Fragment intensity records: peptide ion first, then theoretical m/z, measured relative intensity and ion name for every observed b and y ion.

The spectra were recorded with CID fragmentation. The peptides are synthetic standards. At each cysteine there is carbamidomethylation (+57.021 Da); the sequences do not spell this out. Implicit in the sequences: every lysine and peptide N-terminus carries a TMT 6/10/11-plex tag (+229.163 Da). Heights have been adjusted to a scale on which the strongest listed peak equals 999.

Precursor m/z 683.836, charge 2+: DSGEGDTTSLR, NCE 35
{288.203, 20} y2+
{345.197, 160} b1+
{375.235, 20} y3+
{432.229, 50} b2+
{476.283, 30} y4+
{489.251, 50} b3+
{577.330, 969} y5+
{618.293, 170} b4+
{675.315, 240} b5+
{692.357, 30} y6+
{749.379, 160} y7+
{790.342, 999} b6+
{878.421, 20} y8+
{891.389, 50} b7+
{935.443, 50} y9+
{992.437, 60} b8+
{1022.475, 250} y10+
{1079.469, 80} b9+
{1192.553, 90} b10+

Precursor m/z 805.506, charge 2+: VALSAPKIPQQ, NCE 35
{329.239, 210} b1+
{372.188, 160} y3+
{400.276, 280} b2+
{485.272, 60} y4+
{513.360, 340} b3+
{549.329, 60} y8++
{563.373, 729} b7++
{600.392, 360} b4+
{605.871, 440} y9++
{619.915, 999} b8++
{641.390, 10} y10++
{668.442, 20} b9++
{671.429, 480} b5+
{732.471, 470} b10++
{768.482, 10} b6+
{842.530, 20} y5+
{939.582, 779} y6+
{1010.620, 220} y7+
{1097.652, 330} y8+
{1125.740, 130} b7+
{1210.736, 200} y9+
{1238.824, 390} b8+
{1281.773, 200} y10+

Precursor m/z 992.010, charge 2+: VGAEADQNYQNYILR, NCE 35
{329.239, 90} b1+
{386.260, 90} b2+
{401.287, 20} y3+
{457.297, 120} b3+
{564.350, 50} y4+
{586.340, 300} b4+
{657.377, 120} b5+
{678.393, 60} y5+
{772.404, 999} b6+
{806.452, 80} y6+
{900.462, 120} b7+
{969.515, 140} y7+
{1014.505, 140} b8+
{1083.558, 120} y8+
{1177.569, 140} b9+
{1211.617, 879} y9+
{1305.627, 90} b10+
{1326.644, 150} y10+
{1397.681, 240} y11+
{1419.670, 60} b11+
{1526.723, 120} y12+
{1582.734, 60} b12+
{1597.760, 50} y13+
{1654.782, 260} y14+
{1695.818, 50} b13+
{1808.902, 70} b14+

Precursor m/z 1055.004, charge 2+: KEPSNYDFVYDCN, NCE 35
{408.118, 10} y3+
{571.182, 30} y4+
{587.428, 110} b1+
{589.335, 40} b6++
{646.848, 759} b7++
{670.250, 10} y5+
{716.471, 270} b2+
{720.382, 629} b8++
{769.916, 909} b9++
{813.523, 10} b3+
{817.319, 50} y6+
{851.448, 400} b10++
{900.555, 100} b4+
{908.962, 999} b11++
{988.977, 240} b12++
{1014.598, 90} b5+
{1177.662, 70} b6+
{1292.689, 370} b7+
{1393.536, 60} y11+
{1439.757, 120} b8+
{1522.579, 10} y12+
{1538.826, 170} b9+
{1701.889, 30} b10+
{1816.916, 30} b11+

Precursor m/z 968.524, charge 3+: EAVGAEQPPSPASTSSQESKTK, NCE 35
{359.213, 60} b1+
{376.276, 40} y1+
{430.250, 120} b2+
{461.310, 90} y4++
{477.323, 40} y2+
{529.318, 170} b3+
{586.340, 80} b4+
{589.861, 20} y6++
{633.377, 40} y7++
{657.377, 140} b5+
{676.893, 40} y8++
{727.417, 40} y9++
{770.933, 60} y10++
{786.419, 260} b6+
{806.451, 10} y11++
{834.581, 30} y3+
{854.978, 270} y12++
{898.494, 60} y13++
{914.478, 919} b7+
{921.613, 90} y4+
{947.020, 190} y14++
{995.547, 999} y15++
{1011.531, 40} b8+
{1050.656, 270} y5+
{1059.576, 60} y16++
{1124.097, 90} y17++
{1159.616, 90} y18++
{1178.714, 60} y6+
{1188.126, 320} y19++
{1195.616, 80} b10+
{1214.124, 30} b20++
{1237.661, 130} y20++
{1264.648, 60} b21++
{1265.747, 60} y7+
{1273.179, 50} y21++
{1352.779, 70} y8+
{1363.706, 30} b12+
{1453.826, 40} y9+
{1540.858, 30} y10+
{1551.785, 10} b14+
{1708.948, 90} y12+
{1795.980, 10} y13+
{1893.033, 30} y14+
{1982.950, 30} b18+
{1990.086, 20} y15+